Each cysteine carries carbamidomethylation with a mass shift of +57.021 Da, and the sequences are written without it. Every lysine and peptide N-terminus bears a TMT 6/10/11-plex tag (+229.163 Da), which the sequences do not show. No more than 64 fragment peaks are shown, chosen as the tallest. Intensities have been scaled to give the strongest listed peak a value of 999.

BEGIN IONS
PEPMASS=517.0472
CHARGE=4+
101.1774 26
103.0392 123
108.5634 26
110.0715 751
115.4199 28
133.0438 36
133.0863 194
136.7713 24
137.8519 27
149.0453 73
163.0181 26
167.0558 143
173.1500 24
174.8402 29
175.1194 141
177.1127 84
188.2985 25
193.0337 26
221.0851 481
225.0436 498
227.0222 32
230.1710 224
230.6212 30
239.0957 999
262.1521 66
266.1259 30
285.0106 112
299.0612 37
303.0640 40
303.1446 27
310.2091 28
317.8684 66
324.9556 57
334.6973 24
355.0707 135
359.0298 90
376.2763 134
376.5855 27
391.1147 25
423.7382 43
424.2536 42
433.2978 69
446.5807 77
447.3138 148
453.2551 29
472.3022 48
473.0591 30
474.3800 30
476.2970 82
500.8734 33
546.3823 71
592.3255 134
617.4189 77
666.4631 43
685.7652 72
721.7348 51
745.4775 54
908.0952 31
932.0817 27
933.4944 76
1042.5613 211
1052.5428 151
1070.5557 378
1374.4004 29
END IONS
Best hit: RGSNTTSHLHQAVAK
Conf.: very strong, 99%
PTMs: only the fixed ones
Matched intensity: 35%
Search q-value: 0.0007
Source protein: Cytochrome b-c1 complex subunit 2, mitochondrial (UQCRC2, P22695)
Taxon: Homo sapiens
Residues whose order the peaks leave open: R1-T6
Marked peaks: H immonium = 110.07, b8 = 1070.56, intact tag = 230.17, a8 = 1042.56, b8-H2O = 1052.54, y2 = 447.31, y1 = 376.28, b9++ = 592.33, y4 = 617.42, b7 = 933.49, y3 = 546.38, y5 = 745.48, b6++ = 423.74

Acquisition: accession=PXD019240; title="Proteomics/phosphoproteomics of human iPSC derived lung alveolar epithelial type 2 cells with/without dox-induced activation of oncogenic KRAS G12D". Taxon: Homo sapiens. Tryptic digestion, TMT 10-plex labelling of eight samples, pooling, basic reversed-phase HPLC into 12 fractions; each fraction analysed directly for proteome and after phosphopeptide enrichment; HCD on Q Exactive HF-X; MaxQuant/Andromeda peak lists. Sample details: strain: iPSC line with NKX2-1 GFP and SFTPC tdTomato reporters; material: iPSC-derived alveolar epithelial type 2 cells; genotype: doxycycline-inducible KRAS G12D in AAVS1; extract: whole proteome; tmt mix: doxycycline vs vehicle. enzyme=trypsin. The instrument in this experiment was Q Exactive HF-X. The peak lists were processed by MaxQuant, which moves fragments of known charge to their 1+ m/z.